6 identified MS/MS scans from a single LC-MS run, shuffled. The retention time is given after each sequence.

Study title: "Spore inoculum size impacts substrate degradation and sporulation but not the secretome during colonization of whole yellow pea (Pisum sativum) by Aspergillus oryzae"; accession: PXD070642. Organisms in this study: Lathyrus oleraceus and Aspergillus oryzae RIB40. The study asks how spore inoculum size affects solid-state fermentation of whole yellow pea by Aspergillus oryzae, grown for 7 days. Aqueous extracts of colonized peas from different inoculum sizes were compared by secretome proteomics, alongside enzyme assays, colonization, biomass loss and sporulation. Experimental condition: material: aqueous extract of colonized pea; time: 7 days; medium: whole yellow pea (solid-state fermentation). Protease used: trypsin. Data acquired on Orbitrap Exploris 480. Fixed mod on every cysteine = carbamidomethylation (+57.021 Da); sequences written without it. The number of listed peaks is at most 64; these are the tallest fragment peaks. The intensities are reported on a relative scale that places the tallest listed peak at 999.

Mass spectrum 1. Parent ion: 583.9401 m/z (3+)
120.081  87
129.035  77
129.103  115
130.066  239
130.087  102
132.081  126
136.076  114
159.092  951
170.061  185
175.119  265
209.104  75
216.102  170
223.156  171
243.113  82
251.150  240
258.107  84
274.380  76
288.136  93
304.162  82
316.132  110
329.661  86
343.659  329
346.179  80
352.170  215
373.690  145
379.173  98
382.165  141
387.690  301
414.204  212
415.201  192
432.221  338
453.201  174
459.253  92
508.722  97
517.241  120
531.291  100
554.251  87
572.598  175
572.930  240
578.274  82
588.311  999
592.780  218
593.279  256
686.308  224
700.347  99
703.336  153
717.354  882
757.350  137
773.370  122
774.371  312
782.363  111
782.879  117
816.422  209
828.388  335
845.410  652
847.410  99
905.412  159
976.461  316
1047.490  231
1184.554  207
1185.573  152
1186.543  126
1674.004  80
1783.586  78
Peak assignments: {"y1": 175.12, "y2": 304.16, "y3": 432.22, "y4": 531.29, "y5": 588.31, "y6": 717.35, "y7": 845.41, "y8": 976.46, "y9": 1047.49, "y10": 1184.55, "y10^2": 592.78, "y13^2": 782.36, "b2": 316.13, "b5": 703.34, "b5^2": 352.17, "b6": 774.37, "b6^2": 387.69, "b7": 905.41, "b8^2": 517.24, "y3-NH3": 415.20, "y7-NH3": 828.39, "y13-H2O^2": 773.37, "b8-NH3^2": 508.72, "a2": 288.14, "precursor-NH3^3": 578.27, "int HA": 209.10, "int HL-CO": 223.16, "int HL": 251.15, "int QE": 258.11, "imm(W)": 159.09, "y10^2 13C": 593.28}
Peptide matches:
- WEHLHAMQEGVQER | 0.99
RT: 32.4 min

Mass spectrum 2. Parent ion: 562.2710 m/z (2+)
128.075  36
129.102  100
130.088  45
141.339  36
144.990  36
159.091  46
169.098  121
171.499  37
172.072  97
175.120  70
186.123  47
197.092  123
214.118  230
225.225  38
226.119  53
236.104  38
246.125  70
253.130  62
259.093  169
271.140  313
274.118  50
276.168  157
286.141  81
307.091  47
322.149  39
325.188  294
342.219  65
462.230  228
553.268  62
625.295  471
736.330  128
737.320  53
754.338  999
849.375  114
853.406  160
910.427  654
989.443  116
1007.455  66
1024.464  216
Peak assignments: {"y1": 175.12, "y2": 276.17, "y4": 462.23, "y5": 625.30, "y6": 754.34, "y7": 853.41, "y8": 910.43, "y9": 1024.46, "b2": 214.12, "b3": 271.14, "y6-H2O": 736.33, "y6-NH3": 737.32, "y9-NH3": 1007.46, "b2-NH3": 197.09, "b3-H2O": 253.13, "a2": 186.12, "precursor-H2O^2": 553.27, "int NG": 172.07, "int GVE": 286.14}
Peptide matches:
- VNGVEYGETR | 0.99
RT: 24.2 min

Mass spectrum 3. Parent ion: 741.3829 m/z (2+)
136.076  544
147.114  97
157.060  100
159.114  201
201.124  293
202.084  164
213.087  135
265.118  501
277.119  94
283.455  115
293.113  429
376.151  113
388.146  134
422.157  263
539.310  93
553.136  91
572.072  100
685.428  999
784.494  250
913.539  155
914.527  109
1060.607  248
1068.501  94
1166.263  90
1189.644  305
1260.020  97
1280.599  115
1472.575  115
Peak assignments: {"y1": 147.11, "y7": 685.43, "y8": 784.49, "y9": 913.54, "y10": 1060.61, "y11": 1189.64, "b2": 293.11, "b3": 422.16, "a2": 265.12, "int EF": 277.12, "imm(Y)": 136.08}
Peptide matches:
- YEEFEVPAGTLVK | 0.99
RT: 60.1 min

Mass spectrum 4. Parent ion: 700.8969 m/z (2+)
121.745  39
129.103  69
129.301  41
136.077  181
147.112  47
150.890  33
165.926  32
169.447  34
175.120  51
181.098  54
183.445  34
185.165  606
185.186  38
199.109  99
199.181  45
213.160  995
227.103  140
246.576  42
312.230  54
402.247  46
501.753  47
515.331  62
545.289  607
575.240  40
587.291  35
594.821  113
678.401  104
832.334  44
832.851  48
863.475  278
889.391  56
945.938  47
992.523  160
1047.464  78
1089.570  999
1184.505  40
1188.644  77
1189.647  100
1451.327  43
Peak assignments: {"y1": 175.12, "y3": 402.25, "y4": 515.33, "y5": 678.40, "y7": 863.48, "y8": 992.52, "y9": 1089.57, "y9^2": 545.29, "y10": 1188.64, "y10^2": 594.82, "b2": 213.16, "b3": 312.23, "a2": 185.17, "int PE-CO": 199.11, "int PE": 227.10, "imm(Y)": 136.08, "y10 13C": 1189.65}
Peptide matches:
- LVVPEGQYLLNR | 0.99
RT: 60.1 min

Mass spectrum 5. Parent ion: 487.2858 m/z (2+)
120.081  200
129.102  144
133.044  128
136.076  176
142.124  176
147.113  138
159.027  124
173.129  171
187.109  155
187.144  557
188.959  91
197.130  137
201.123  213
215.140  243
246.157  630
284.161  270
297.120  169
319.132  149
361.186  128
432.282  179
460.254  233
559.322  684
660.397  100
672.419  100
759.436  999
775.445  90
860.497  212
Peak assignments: {"y2": 246.16, "y3": 361.19, "y4": 460.25, "y5": 559.32, "y7": 759.44, "b2": 215.14, "b2-H2O": 197.13, "b3-H2O": 284.16, "a2": 187.14, "int SI-CO": 173.13, "int SI": 201.12}
Peptide matches:
- LTSIVVDAR | 0.99
RT: 40.3 min

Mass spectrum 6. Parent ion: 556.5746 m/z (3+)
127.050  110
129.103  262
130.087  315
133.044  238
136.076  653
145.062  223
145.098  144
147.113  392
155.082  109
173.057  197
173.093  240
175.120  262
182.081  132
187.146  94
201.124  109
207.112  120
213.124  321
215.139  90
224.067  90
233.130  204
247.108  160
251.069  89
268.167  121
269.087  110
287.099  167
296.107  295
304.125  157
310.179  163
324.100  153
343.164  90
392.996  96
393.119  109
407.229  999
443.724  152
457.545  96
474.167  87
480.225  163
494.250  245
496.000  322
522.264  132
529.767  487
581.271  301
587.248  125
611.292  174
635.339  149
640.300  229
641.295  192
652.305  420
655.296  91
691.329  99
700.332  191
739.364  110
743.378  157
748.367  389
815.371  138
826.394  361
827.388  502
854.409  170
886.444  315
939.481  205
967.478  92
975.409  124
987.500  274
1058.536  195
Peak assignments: {"y1": 147.11, "y2": 310.18, "y3": 407.23, "y4": 522.26, "y5": 635.34, "y8": 886.44, "y8^2": 443.72, "y9": 987.50, "y9^2": 494.25, "y10": 1058.54, "y10^2": 529.77, "y11^2": 611.29, "b2": 173.06, "b3": 287.10, "y1-H2O": 129.10, "y1-NH3": 130.09, "b3-H2O": 269.09, "a2": 145.06, "imm(C(cam))": 133.04, "imm(Y)": 136.08}
Peptide matches:
- DGNCYATGGHLDPYK | 0.99
RT: 33.7 min